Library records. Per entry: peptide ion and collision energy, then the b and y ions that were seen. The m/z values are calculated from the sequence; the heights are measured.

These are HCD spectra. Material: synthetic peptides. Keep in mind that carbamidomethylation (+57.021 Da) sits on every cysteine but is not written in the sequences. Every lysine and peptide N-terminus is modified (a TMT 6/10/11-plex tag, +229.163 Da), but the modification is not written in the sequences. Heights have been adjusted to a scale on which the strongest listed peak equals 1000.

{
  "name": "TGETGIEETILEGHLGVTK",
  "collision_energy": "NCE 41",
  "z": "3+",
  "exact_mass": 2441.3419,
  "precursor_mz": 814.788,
  "mz": [331.218, 376.276, 388.239, 442.282, 470.793, 477.323, 517.282, 576.392, 618.330, 633.413, 675.351, 746.497, 788.435, 883.556, 917.478, 940.578, 1046.520, 1069.620, 1147.568, 1182.704, 1260.652, 1295.788, 1373.736, 1502.779, 1559.800],
  "intensity": [80, 360, 50, 40, 10, 490, 200, 160, 140, 1000, 620, 500, 570, 80, 400, 120, 340, 70, 330, 50, 120, 10, 60, 50, 50],
  "ion": ["b1", "y1", "b2", "y6²⁺", "y7²⁺", "y2", "b3", "y3", "b4", "y4", "b5", "y5", "b6", "y6", "b7", "y7", "b8", "y8", "b9", "y9", "b10", "y10", "b11", "b12", "b13"]
}

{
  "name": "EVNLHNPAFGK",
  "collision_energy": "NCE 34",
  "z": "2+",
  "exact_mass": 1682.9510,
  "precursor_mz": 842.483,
  "mz": [359.213, 376.276, 433.297, 458.281, 572.324, 580.366, 651.403, 685.408, 748.456, 822.467, 862.498, 936.510, 999.557, 1226.684, 1251.668, 1325.753],
  "intensity": [260, 70, 220, 170, 440, 160, 80, 320, 1000, 320, 360, 530, 210, 90, 70, 70],
  "ion": ["b1", "y1", "y2", "b2", "b3", "y3", "y4", "b4", "y5", "b5", "y6", "b6", "y7", "y9", "b9", "y10"]
}

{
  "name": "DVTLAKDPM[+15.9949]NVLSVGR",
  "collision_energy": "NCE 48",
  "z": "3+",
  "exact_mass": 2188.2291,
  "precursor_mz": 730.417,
  "mz": [175.119, 232.140, 331.209, 345.197, 418.241, 444.266, 531.325, 543.850, 545.313, 601.363, 630.393, 649.890, 658.397, 729.434, 744.436],
  "intensity": [370, 120, 130, 1000, 140, 370, 100, 130, 490, 470, 190, 20, 320, 180, 100],
  "ion": ["y1", "y2", "y3", "b1", "y4", "b2", "y5", "b6²⁺", "b3", "b7²⁺", "y6", "b8²⁺", "b4", "b5", "y7"]
}

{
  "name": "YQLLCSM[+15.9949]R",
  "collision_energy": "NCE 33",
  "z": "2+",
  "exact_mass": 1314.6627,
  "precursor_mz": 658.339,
  "mz": [175.119, 322.154, 393.234, 409.186, 521.292, 569.217, 634.376, 682.301, 747.460, 795.385, 907.491, 923.444, 994.523, 1141.558],
  "intensity": [980, 40, 810, 70, 700, 90, 990, 90, 1000, 80, 440, 160, 260, 50],
  "ion": ["y1", "y2", "b1", "y3", "b2", "y4", "b3", "y5", "b4", "y6", "b5", "y7", "b6", "b7"]
}